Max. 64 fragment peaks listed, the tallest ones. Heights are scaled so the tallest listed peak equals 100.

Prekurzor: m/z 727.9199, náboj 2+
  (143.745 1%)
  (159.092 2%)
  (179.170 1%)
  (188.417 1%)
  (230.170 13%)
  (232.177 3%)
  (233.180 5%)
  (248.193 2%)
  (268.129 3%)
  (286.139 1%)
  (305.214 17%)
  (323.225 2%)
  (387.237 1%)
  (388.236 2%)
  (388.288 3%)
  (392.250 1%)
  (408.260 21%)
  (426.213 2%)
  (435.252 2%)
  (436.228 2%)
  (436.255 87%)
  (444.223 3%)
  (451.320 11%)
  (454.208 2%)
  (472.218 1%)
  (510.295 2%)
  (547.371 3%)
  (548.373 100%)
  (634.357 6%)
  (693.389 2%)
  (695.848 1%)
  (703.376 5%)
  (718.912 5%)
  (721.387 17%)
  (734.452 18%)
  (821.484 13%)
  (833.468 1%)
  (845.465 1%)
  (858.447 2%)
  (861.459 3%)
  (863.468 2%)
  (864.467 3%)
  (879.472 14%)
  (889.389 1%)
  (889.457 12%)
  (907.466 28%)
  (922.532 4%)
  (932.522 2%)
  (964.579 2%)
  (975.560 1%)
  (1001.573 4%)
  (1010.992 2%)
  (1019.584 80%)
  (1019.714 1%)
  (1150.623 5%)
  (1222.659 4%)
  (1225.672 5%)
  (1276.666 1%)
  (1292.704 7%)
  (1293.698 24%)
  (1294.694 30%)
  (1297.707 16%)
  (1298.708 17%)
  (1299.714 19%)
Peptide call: (tmtpro)-MPTSWPK(tmtpro)
ID confidence: 99%
Next best: none found
Chemical formula: C55[13C]14H109N11[15N]4O16S
Calculated mass: 1453.8249 Da
Precursor mass error: +0.3 ppm
Cleavages seen: 6 of 6
Protein match: Lipase maturation factor 2 (Lmf2, Q8C3X8)
Order not shown by the fragments: none
Fragment matches:
159.092 Imm-W
268.129 internal PTS-H2O
286.139 internal PTS
305.214 tag ion
408.260 a1
436.255 b1
451.320 y1
472.218 internal PTSW
510.295 y6(2+)
548.373 y2
634.357 b3
693.389 a4
703.376 b4-H2O
718.912 p-H2O(2+)
721.387 b4
734.452 y3
821.484 y4
879.472 a5
889.457 b5-H2O
907.466 b5
922.532 y5
1001.573 y6-H2O
1019.584 y6

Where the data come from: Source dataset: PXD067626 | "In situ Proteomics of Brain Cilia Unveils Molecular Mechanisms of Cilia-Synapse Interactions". The sample analysed here came from Mus musculus. Sample conditions: extract: streptavidin-enriched biotinylated proteins; fraction: fraction 11. Digestion protease: trypsin. Tandem mass spectra were obtained by HCD.